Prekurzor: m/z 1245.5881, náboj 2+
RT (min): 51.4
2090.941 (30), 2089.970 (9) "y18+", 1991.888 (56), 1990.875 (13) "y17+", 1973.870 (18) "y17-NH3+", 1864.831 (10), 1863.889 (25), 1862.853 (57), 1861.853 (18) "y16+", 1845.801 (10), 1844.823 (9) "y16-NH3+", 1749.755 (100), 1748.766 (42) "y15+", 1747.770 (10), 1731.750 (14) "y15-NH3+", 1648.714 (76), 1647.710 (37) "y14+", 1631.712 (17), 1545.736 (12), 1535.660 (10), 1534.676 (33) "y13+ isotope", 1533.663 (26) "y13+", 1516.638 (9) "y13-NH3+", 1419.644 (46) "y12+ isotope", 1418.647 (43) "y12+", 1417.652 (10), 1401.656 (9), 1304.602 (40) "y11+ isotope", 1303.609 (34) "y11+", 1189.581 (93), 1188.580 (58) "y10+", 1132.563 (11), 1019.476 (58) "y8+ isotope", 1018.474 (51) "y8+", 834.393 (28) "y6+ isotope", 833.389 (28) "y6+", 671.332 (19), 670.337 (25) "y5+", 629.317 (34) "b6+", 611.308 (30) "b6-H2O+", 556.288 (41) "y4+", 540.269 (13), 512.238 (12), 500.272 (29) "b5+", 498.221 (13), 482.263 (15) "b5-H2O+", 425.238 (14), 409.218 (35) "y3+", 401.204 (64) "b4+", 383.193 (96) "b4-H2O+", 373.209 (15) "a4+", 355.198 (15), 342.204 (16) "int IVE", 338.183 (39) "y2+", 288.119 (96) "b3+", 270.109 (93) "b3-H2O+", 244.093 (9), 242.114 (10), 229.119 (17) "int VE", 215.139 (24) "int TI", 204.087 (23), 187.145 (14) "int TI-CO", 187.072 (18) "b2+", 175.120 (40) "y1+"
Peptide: DATIVELTNDN[Deamidated]DGLGQYNFAYR (very likely, 95%)
PTMs: deamidation on N11; Explained intensity: 67%

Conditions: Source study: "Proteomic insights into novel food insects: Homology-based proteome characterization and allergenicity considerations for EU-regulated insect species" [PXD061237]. The protein sample was treated with trypsin for digestion. Analysis was carried out on Q Exactive HF.